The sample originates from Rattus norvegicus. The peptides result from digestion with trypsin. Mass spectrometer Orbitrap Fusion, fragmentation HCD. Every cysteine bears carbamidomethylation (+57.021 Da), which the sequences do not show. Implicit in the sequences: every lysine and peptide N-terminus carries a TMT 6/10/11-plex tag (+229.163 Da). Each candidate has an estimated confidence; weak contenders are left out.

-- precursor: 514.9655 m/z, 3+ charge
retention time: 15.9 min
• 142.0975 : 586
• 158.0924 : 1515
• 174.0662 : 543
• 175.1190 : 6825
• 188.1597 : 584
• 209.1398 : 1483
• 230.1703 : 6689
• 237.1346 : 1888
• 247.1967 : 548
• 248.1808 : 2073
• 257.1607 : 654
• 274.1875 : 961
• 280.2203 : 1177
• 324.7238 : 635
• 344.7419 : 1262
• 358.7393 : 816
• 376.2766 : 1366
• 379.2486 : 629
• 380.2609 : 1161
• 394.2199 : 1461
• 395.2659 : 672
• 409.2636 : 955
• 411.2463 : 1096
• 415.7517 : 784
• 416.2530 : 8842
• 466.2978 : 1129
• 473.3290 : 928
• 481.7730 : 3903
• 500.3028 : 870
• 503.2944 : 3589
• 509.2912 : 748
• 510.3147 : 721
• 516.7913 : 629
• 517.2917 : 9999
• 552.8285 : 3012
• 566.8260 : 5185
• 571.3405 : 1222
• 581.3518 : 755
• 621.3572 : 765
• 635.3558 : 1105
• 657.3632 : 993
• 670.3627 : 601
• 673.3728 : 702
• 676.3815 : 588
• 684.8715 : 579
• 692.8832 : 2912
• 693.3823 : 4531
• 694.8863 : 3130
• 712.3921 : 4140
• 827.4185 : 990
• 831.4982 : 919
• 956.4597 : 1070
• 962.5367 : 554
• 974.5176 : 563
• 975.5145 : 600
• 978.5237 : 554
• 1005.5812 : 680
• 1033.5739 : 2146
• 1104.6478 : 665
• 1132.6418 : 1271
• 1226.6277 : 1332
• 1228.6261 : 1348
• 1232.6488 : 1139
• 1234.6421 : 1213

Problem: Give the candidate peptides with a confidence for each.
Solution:
- KEDMAVHVR - 0.99

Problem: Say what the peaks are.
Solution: 158.0924 [y1-NH3] | 175.1190 [y1] | 209.1398 [int. VH-CO] | 230.1703 [whole tag] | 237.1346 [int. VH] | 257.1607 [y2-NH3] | 274.1875 [y2] | 358.7393 [b2 2+] | 394.2199 [y3-NH3] | 411.2463 [y3] | 416.2530 [b3 2+] | 481.7730 [b4 2+] | 509.2912 [prec-NH3 3+] | 510.3147 [y4] | 517.2917 [b5 2+] | 566.8260 [b6 2+] | 581.3518 [y5] | 635.3558 [b7 2+] | 676.3815 [b8-NH3 2+] | 712.3921 [y6] | 827.4185 [y7] | 831.4982 [b3] | 956.4597 [y8] | 962.5367 [b4] | 1005.5812 [a5] | 1033.5739 [b5] | 1104.6478 [a6] | 1132.6418 [b6]

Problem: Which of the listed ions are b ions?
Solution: b2, b3, b4, b5, b6 and b7.

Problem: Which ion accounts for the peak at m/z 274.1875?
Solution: Peak at m/z 274.1875, assigned y2: the last 2 residues (VR), charge 1+.

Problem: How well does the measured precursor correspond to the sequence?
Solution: We calculate m/z 514.9657, so the error is -0.5 ppm.

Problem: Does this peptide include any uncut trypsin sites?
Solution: Total missed: 1 (after K1).